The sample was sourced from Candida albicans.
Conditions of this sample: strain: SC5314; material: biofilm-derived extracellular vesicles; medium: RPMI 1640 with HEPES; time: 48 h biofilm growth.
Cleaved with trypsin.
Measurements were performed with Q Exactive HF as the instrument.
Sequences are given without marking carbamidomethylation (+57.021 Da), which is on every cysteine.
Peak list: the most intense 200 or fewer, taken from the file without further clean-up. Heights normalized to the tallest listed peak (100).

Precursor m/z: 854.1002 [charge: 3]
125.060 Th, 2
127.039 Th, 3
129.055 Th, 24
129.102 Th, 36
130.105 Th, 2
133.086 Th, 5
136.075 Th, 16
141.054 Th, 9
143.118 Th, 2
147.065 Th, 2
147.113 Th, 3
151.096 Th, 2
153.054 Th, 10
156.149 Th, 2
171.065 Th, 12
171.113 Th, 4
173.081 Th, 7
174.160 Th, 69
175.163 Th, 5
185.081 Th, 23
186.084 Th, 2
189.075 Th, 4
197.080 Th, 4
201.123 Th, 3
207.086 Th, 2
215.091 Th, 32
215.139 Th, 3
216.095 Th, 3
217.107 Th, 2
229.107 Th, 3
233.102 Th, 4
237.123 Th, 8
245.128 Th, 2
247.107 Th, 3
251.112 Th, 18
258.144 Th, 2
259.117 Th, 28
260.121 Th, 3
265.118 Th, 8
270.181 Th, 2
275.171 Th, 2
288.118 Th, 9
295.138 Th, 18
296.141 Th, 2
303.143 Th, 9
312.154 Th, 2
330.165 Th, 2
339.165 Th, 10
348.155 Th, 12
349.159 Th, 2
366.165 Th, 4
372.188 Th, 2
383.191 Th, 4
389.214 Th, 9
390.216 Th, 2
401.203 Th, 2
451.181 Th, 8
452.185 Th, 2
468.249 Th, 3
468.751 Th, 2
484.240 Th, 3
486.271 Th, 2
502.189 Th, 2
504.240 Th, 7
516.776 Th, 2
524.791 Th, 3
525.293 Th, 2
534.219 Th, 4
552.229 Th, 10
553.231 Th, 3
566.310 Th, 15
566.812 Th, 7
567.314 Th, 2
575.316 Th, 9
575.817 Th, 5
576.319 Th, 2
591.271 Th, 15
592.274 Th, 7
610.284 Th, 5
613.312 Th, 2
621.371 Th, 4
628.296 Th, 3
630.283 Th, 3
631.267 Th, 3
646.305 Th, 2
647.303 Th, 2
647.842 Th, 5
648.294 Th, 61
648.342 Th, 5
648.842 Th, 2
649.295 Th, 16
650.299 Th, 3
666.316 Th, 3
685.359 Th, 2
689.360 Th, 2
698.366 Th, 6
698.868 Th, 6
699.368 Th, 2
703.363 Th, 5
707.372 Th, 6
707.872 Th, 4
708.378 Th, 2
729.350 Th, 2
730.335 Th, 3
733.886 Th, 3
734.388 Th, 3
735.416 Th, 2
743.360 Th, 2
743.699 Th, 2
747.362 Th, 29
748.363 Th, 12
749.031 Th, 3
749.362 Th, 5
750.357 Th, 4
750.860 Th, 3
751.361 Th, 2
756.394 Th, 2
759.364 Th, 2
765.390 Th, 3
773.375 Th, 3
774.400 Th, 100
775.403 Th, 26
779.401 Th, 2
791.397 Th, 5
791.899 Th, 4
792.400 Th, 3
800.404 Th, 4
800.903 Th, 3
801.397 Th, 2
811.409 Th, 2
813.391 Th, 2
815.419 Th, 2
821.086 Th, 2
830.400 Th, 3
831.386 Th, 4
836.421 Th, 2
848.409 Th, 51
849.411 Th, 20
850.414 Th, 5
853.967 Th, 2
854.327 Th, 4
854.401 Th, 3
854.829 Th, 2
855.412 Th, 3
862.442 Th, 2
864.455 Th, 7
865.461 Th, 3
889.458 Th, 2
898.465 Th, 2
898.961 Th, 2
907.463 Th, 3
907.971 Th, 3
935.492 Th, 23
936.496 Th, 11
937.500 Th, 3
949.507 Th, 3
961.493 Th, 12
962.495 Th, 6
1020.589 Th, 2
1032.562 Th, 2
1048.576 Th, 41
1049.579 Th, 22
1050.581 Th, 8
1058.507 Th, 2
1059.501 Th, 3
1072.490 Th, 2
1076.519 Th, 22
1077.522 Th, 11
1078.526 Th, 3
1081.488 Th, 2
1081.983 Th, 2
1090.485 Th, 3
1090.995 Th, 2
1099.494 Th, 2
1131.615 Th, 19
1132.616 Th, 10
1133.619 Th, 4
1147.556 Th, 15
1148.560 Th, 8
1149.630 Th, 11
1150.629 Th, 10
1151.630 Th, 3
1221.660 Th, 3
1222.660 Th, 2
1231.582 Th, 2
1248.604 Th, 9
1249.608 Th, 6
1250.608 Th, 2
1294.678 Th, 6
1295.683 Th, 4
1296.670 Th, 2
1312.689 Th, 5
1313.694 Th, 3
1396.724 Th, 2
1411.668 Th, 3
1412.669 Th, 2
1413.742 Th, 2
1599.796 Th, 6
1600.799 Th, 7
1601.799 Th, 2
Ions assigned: y1-H2O+ (129.102), y1-H2O+ isotope (130.105), imm. Y (136.075), a2+ (143.118), y1+ (147.113), b2+ (171.113), internal-VT (201.123), internal-TL (215.139), internal-TY-CO (237.123), internal-TY-H2O (247.107), y2-NH3+ (258.144), internal-TY (265.118), b3+ (270.181), y2+ (275.171), internal-TAD (288.118), internal-DIT-H2O (312.154), internal-DIT (330.165), internal-TYT-H2O (348.155), internal-TYT-H2O isotope (349.159), internal-TYT (366.165), y3-NH3+ (372.188), y3+ (389.214), y3+ isotope (390.216), internal-TADI (401.203), internal-YTAD (451.181), internal-HNEA (452.185), b9++ (468.249), b9++ isotope (468.751), y4+ (504.240), b10++ (524.791), b10++ isotope (525.293), b11-H2O++ (566.310), b11-H2O++ isotope (566.812), b11-H2O++ 2nd isotope (567.314), b11++ (575.316), b11++ isotope (575.817), b11++ 2nd isotope (576.319), y5+ (591.271), y5+ isotope (592.274), b6+ (621.371), y6-H2O+ (630.283), y6-NH3+ (631.267), b12-H2O++ (647.842), y6+ (648.294), b12-H2O++ isotope (648.342), b12-H2O++ 2nd isotope (648.842), y6+ isotope (649.295), y6+ 2nd isotope (650.299), b13-H2O++ (698.366), b13-H2O++ isotope (698.868), b13-H2O++ 2nd isotope (699.368), b13++ (707.372), b13++ isotope (707.872), b13++ 2nd isotope (708.378), y7-H2O+ (729.350), y7-NH3+ (730.335), b14-H2O++ (733.886), b14-H2O++ isotope (734.388), b7+ (735.416), y7+ (747.362), y7+ isotope (748.363), y7+ 2nd isotope (749.362), b15-H2O++ (791.397), b15-H2O++ isotope (791.899), b15-H2O++ 2nd isotope (792.400), b15++ (800.404), b15++ isotope (800.903), y8-H2O+ (830.400), y8-NH3+ (831.386), y8+ (848.409), y8+ isotope (849.411), y8+ 2nd isotope (850.414), b8+ (864.455), b8+ isotope (865.461), b17-H2O++ (898.465), b17-H2O++ isotope (898.961), b17++ (907.463), b17++ isotope (907.971), b9+ (935.492), b9+ isotope (936.496), b9+ 2nd isotope (937.500), y9+ (961.493), y9+ isotope (962.495), b10+ (1048.576), b10+ isotope (1049.579), b10+ 2nd isotope (1050.581), y10-H2O+ (1058.507), y10-NH3+ (1059.501), y10+ (1076.519), y10+ isotope (1077.522), y10+ 2nd isotope (1078.526), b11-H2O+ (1131.615), b11-H2O+ isotope (1132.616), b11-H2O+ 2nd isotope (1133.619), y11+ (1147.556), y11+ isotope (1148.560), b11+ (1149.630), b11+ isotope (1150.629), b11+ 2nd isotope (1151.630), y12-NH3+ (1231.582), y12+ (1248.604), y12+ isotope (1249.608), y12+ 2nd isotope (1250.608), b12-H2O+ (1294.678), b12-H2O+ isotope (1295.683), b12+ (1312.689), b12+ isotope (1313.694), y13+ (1411.668), y13+ isotope (1412.669), b13+ (1413.742), b15+ (1599.796), b15+ isotope (1600.799), b15+ 2nd isotope (1601.799)
Likeliest peptide: VAVTLHNEAITYTADITVGSDNQK, very strong
Modifications: none
Elemental formula: C110H178N30O40
Explained intensity: 59%
Bonds covered: 20 of 23
Protein match: Secreted aspartic protease 5 (SAP5, P43094)
Position in protein: 79-102
Neutral mass: 2559.279 Da
Cleavage: one end was not made by the enzyme
Order not shown by the fragments: V1-A2, T4-H6